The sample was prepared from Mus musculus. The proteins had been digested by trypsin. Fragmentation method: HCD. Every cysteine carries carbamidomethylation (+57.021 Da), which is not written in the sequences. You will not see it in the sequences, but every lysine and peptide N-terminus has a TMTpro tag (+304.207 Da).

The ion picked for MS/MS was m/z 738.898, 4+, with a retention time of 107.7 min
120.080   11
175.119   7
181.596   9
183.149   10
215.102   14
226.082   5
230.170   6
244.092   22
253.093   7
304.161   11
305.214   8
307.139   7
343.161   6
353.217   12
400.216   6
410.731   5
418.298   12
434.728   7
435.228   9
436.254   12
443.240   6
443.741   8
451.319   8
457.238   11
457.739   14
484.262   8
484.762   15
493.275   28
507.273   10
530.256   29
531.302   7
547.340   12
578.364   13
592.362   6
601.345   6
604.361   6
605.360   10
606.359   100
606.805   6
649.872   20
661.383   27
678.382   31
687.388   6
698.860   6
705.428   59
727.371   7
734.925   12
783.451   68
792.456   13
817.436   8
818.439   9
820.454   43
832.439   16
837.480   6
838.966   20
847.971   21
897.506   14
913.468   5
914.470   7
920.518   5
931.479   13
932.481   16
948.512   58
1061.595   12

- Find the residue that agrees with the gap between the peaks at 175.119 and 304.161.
  Gap of 129.042 observed, consistent with residue mass 129.043 for glutamate (E).

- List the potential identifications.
  MGLVDQLVEPLGPGIKS(+79.97)PEER (99%)

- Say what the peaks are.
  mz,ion
175.119,y1
215.102,internal VD
244.092,internal DQ
304.161,y2
305.214,whole tag
343.161,internal VDQ
436.254,b1
493.275,b2
530.256,y4
578.364,a3
601.345,y8-98(2+)
606.359,b3
649.872,y9-98(2+)
678.382,y10-98(2+)
698.860,y9(2+)
705.428,b4
727.371,y10(2+)
734.925,y11-98(2+)
783.451,y12-98(2+)
792.456,a5
820.454,b5
832.439,y12(2+)
847.971,y13-98(2+)
897.506,y14-98(2+)
920.518,a6
931.479,b6-17
948.512,b6
1061.595,b7